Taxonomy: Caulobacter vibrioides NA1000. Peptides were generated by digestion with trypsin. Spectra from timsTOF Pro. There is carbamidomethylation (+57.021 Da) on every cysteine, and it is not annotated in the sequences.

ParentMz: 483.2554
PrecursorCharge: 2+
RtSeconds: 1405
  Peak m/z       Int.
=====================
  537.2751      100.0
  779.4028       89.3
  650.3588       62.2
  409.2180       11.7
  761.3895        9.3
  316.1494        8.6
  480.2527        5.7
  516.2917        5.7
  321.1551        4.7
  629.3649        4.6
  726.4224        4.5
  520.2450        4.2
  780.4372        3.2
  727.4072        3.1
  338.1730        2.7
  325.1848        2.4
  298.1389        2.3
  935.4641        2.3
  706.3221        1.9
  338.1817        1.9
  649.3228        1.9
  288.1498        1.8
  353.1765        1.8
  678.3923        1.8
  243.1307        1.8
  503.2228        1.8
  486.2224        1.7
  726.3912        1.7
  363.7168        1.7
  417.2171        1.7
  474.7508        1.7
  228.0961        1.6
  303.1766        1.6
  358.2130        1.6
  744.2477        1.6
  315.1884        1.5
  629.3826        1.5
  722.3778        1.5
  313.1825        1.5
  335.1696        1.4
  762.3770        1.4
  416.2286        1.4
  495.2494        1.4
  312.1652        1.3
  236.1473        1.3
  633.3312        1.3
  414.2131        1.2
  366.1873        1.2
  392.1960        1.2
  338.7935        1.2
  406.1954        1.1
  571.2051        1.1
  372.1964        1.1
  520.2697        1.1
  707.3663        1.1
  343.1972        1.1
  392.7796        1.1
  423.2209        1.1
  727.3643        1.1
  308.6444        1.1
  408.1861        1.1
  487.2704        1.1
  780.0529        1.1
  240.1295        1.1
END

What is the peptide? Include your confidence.
SVEIGAAYR
Estimated confidence: confident

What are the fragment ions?
243.1307 (int EI), 298.1389 (b3-H2O), 316.1494 (b3), 321.1551 (y2-NH3), 338.1817 (y2), 392.1960 (y3-NH3), 409.2180 (y3), 480.2527 (y4), 520.2450 (y5-NH3), 537.2751 (y5), 633.3312 (y6-NH3), 650.3588 (y6), 761.3895 (y7-H2O), 762.3770 (y7-NH3), 779.4028 (y7)